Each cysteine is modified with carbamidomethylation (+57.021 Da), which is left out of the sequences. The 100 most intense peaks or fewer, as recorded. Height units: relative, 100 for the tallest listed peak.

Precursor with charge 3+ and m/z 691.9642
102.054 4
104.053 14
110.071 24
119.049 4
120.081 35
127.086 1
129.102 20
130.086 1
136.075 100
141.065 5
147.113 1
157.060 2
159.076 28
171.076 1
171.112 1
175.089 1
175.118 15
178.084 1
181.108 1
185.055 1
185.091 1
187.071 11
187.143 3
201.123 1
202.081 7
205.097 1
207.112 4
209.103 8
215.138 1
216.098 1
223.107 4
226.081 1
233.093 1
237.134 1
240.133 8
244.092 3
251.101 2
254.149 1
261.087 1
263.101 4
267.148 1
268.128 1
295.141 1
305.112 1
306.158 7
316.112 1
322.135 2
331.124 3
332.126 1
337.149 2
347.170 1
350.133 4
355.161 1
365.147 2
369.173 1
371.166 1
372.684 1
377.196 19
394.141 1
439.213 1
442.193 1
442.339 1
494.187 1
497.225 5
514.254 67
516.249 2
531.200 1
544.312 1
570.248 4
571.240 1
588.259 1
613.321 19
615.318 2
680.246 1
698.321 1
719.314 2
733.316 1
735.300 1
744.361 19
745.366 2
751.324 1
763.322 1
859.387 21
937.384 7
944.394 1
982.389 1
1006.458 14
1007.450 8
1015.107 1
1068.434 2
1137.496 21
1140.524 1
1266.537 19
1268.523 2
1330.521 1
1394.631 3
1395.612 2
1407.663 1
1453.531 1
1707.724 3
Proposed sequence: DAYSNEKEMFDMVHAMR
Est. probability: 0.99
Mods: none; Chemical formula: C87H132N24O29S3; Monoisotopic mass: 2072.8754 Da; Precursor error: -2.2 ppm; Explained intensity: 82%; Bond coverage: 13 of 16; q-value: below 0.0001; Protein: Fructose-bisphosphate aldolase class 1 (fda, A0AA87NQC8); Protein positions: 38-54; Precursor neutral mass: 2072.871 Da; Order not fixed by the main ion series: D1-A2, S4-E6
Explained peaks: immonium Y at 136.075, y4 at 514.254, immonium F at 120.081, a2 at 159.076, immonium H at 110.071, y7 at 859.387, y9 at 1137.496, y6 at 744.361, y3 at 377.196, y5 at 613.321, y10 at 1266.537, y1 at 175.118, immonium M at 104.053, y8 at 1006.458, b2 at 187.071, HA internal at 209.103, SN internal at 202.081, b8 at 937.384, y2 at 306.158, y4-NH3 at 497.225, FD internal at 263.101, YS-CO internal at 223.107, immonium E at 102.054, b3 at 350.133, SNE internal at 331.124, y11 at 1394.631, y14-NH3 at 1707.724, NE internal at 244.092, YSN internal at 365.147, y6 iso1 at 745.366, b9 at 1068.434, YS internal at 251.101, a3 at 322.135, b11 at 1330.521, MFD internal at 394.141, NE-H2O internal at 226.081, b6 at 680.246, MVHA internal at 439.213, VH internal at 237.134, NE-CO internal at 216.098, EM internal at 261.087, EM-CO internal at 233.093, y6²⁺ at 372.684, YSNE internal at 494.187, HA-CO internal at 181.108, SNE internal iso1 at 332.126

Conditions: The peptides come from proteins digested with trypsin. Run on Q Exactive.